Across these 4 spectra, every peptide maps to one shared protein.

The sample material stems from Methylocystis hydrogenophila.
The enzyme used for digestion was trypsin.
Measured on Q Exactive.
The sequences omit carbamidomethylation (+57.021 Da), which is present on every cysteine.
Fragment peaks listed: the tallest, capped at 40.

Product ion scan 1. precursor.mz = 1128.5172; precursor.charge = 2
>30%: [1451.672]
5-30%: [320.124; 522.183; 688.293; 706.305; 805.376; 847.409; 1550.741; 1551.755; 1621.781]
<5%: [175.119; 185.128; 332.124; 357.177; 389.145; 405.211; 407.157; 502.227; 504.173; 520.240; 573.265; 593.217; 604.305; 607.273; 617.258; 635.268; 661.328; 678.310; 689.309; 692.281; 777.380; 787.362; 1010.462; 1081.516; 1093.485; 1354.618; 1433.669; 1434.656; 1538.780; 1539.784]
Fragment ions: y1 = 175.119 | y3 = 405.211 | y5 = 604.305 | y6 = 661.328 | y7 = 847.409 | y8 = 1010.462 | y9 = 1081.516 | y11 = 1354.618 | y12 = 1451.672 | y13 = 1550.741 | y14 = 1621.781 | b4 = 407.157 | b5 = 522.183 | b6 = 635.268 | b7 = 706.305 | b8 = 805.376 | y12-H2O = 1433.669 | y12-NH3 = 1434.656 | b3-H2O = 332.124 | b4-H2O = 389.145 | b5-H2O = 504.173 | b6-H2O = 617.258 | b7-H2O = 688.293 | b8-H2O = 787.362 | a6 = 607.273 | a7 = 678.310 | a8 = 777.380 | internal IA = 185.128 | internal FGD = 320.124 | internal GDIA = 357.177 | y13 iso1 = 1551.755
Call: DSFGDIAVPSWAYWGAQTER (0.99)

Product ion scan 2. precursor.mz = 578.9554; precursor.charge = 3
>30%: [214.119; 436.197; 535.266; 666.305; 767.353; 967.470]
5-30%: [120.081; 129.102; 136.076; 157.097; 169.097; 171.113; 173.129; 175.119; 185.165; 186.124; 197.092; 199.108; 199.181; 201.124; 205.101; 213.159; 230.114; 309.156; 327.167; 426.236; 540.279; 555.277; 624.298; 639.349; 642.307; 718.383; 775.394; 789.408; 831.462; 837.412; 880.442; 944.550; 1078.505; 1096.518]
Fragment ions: y1 = 175.119 | y3 = 436.197 | y4 = 535.266 | y5 = 666.305 | y6 = 767.353 | y7 = 880.442 | y8 = 967.470 | y9 = 1096.518 | b2 = 214.119 | b5 = 540.279 | b6 = 639.349 | y9-H2O = 1078.505 | b2-NH3 = 197.092 | b8-H2O = 837.412 | a2 = 186.124 | internal PT-CO = 171.113 | internal SL-CO = 173.129 | internal PT = 199.108 | internal SL = 201.124 | internal TQ = 230.114 | internal PTQ-H2O = 309.156 | internal PTQ = 327.167 | internal PTQV = 426.236 | internal PTQVE = 555.277 | internal PTQVES = 642.307
Call: VNPTQVESLTMVCTR (0.99)

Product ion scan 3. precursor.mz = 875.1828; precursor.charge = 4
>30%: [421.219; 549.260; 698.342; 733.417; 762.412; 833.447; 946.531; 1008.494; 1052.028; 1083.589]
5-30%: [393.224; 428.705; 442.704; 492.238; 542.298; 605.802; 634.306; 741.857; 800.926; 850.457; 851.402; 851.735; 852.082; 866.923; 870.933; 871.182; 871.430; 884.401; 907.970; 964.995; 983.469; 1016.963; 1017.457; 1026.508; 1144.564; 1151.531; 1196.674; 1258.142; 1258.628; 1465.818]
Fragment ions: y8 = 762.412 | y9 = 833.447 | y10 = 946.531 | y11 = 1083.589 | y11++ = 542.298 | y12 = 1196.674 | y15 = 1465.818 | y17++ = 850.457 | y18++ = 907.970 | y19++ = 964.995 | y21++ = 1052.028 | y23++ = 1144.564 | y30+++ = 1026.508 | b4 = 421.219 | b8 = 884.401 | b8++ = 442.704 | b9 = 983.469 | b9++ = 492.238 | b10++ = 549.260 | b11++ = 605.802 | b12++ = 634.306 | b13++ = 698.342 | b14++ = 741.857 | b19++ = 1016.963 | b22++ = 1151.531 | b24+++ = 851.402 | a4 = 393.224 | precursor-NH3++++ = 870.933 | b24+++ iso1 = 851.735 | precursor-NH3++++ iso1 = 871.182 | precursor-NH3++++ iso2 = 871.430 | b19++ iso1 = 1017.457
Call: SPVHPNDHVNLGQSSNDSFPTAIHIAGATTISGR (0.99)

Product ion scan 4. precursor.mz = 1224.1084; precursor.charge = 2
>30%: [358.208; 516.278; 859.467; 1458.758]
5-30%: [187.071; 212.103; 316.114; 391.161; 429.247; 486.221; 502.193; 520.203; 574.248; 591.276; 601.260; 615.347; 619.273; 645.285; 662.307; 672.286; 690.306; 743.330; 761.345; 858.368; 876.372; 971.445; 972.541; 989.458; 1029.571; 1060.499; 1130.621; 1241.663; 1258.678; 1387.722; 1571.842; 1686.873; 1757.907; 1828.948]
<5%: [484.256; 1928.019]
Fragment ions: y3 = 358.208 | y4 = 429.247 | y5 = 516.278 | y6 = 615.347 | y8 = 859.467 | y10 = 1029.571 | y11 = 1130.621 | y12 = 1258.678 | y13 = 1387.722 | y14 = 1458.758 | y15 = 1571.842 | y16 = 1686.873 | y17 = 1757.907 | y18 = 1828.948 | y19 = 1928.019 | b4 = 391.161 | b5 = 520.203 | b6 = 619.273 | b7 = 690.306 | b8 = 761.345 | b9 = 876.372 | b10 = 989.458 | b11 = 1060.499 | y12-NH3 = 1241.663 | b5-H2O = 502.193 | b6-H2O = 601.260 | b8-H2O = 743.330 | b9-H2O = 858.368 | b10-H2O = 971.445 | a6 = 591.276 | internal GE = 187.071 | internal PN = 212.103 | internal GEE = 316.114
Call: GFGEEVAADIAEQTGLPFVSAPNK (0.99)

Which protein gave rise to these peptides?
Fumarate hydratase class II (fumC, A0ABX6ELF4, Methylocystis rosea).

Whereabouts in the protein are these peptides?
DSFGDIAVPSWAYWGAQTER (10-29), SPVHPNDHVNLGQSSNDSFPTAIHIAGATTISGR (127-160), GFGEEVAADIAEQTGLPFVSAPNK (242-265), VNPTQVESLTMVCTR (326-340).

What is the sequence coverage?
93 out of 465 residues (20%).